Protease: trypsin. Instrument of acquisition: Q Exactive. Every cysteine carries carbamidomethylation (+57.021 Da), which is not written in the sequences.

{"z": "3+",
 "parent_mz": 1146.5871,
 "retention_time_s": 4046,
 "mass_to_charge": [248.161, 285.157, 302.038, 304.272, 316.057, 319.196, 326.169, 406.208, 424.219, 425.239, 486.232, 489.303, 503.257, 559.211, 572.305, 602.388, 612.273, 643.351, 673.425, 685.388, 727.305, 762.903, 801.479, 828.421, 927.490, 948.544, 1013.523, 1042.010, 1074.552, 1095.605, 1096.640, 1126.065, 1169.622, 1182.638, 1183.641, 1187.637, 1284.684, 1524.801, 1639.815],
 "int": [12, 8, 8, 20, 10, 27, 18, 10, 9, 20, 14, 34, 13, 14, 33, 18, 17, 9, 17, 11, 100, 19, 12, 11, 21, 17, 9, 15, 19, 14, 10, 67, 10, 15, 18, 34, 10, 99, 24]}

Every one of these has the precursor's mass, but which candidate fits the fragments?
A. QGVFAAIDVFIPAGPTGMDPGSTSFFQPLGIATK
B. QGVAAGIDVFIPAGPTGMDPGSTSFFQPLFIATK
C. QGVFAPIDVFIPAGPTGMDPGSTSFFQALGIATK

Best fit: C

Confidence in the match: 99%
Peaks accounted for: 248.161 y2, 285.157 b3, 319.196 y3, 326.169 internal PID, 424.219 internal PAGPT, 425.239 internal PIDV, 486.232 b5-NH3, 489.303 y5, 503.257 b5, 572.305 internal PIDVF, 602.388 y6, 673.425 y7, 685.388 internal PIDVFI, 762.903 y15^2+, 801.479 y8, 828.421 b8, 927.490 b9, 948.544 y9, 1042.010 y21^2+, 1074.552 b10, 1095.605 y10, 1126.065 y23^2+, 1169.622 b11-H2O, 1182.638 y11, 1183.641 y11 isotope, 1187.637 b11, 1284.684 b12, 1524.801 y15, 1639.815 y16